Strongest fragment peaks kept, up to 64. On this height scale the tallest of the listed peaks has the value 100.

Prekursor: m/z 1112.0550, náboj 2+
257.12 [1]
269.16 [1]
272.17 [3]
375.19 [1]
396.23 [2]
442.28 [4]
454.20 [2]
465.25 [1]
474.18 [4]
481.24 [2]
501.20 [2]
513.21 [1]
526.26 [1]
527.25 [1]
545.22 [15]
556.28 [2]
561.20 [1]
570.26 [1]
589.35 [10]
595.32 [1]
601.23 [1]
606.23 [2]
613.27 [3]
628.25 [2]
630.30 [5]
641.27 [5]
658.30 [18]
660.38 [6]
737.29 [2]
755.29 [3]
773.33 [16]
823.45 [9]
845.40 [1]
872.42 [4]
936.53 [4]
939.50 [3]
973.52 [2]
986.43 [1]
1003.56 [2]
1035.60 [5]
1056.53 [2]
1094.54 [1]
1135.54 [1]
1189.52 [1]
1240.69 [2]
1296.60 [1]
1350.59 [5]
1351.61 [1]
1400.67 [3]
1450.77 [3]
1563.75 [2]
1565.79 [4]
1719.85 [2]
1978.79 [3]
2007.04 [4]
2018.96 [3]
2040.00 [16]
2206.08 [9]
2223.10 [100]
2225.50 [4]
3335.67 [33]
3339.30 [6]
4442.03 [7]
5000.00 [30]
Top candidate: GC[Carbamidomethyl]QQAIDPNGFVIYAFGLPR [low] / GC[Carbamidomethyl]QQAIDPNGFVLYAFGLPR [low]
Mass alone cannot separate the I and L versions.
Fragment annotation, taking the likeliest candidate:
m/z 272.17: y2
m/z 442.28: y4
m/z 474.18: b4
m/z 545.22: b5
m/z 589.35: y5
m/z 630.30: a6
m/z 641.27: b6-NH3
m/z 658.30: b6
m/z 660.38: y6
m/z 773.33: b7
m/z 823.45: y7
m/z 936.53: y8
m/z 939.50: y17++
m/z 1035.60: y9
m/z 1400.67: b13
m/z 1450.77: y13
m/z 1563.75: b14
m/z 1565.79: y14
m/z 2223.10: precursor

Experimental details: The sample material stems from Adineta vaga. Recorded for this sample: material: whole animal soluble protein extract. Digestion: trypsin. The spectra were recorded on timsTOF Pro.